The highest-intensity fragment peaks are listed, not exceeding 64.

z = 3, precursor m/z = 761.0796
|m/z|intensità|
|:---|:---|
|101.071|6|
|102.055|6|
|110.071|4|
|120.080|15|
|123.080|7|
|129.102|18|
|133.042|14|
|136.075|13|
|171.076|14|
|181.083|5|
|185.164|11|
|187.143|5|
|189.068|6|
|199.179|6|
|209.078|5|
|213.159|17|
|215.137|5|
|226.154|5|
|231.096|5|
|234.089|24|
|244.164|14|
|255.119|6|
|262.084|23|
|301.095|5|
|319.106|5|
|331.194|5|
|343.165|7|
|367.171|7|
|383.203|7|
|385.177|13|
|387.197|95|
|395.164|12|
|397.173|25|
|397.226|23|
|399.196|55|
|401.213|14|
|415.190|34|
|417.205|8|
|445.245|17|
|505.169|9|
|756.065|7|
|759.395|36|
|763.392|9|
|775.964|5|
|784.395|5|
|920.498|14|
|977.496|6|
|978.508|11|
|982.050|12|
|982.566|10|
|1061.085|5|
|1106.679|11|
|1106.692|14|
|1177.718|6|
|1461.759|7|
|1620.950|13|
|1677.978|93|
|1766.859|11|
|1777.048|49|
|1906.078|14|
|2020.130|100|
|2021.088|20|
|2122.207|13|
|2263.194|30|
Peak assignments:
244.164 → y2 +PK
331.194 → y3 +S
1106.692 → y11
1177.718 → y12 +A
1620.950 → y17
1677.978 → y18 +G
1777.048 → y19 +V
1906.078 → y20 +E
982.050 → y21++ +G
2020.130 → y22 +G
1061.085 → y23++ +T
262.084 → b2 +C(cam)T
319.106 → b3 +G
505.169 → b5 +GE
129.102 → y1-H2O
226.154 → y2-H2O
301.095 → b3-H2O
133.042 → a1
234.089 → a2
102.055 → imm E
Leading candidate: C(cam)TGGEVGATSALAPKIGPLGLSPK
How sure: good, 90%
Calculated monoisotopic mass: 2280.2148 Da
Mass error: +1.0 ppm

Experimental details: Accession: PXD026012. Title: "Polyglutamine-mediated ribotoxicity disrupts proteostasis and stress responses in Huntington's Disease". Species listed for the study: Homo sapiens and Mus musculus. Experimental condition: method: HCD, Orbitrap MS/MS peak list (MaxQuant). Enzyme used for proteolysis: trypsin. Fragment m/z values are singly charged equivalents where a charge could be assigned, and as recorded otherwise.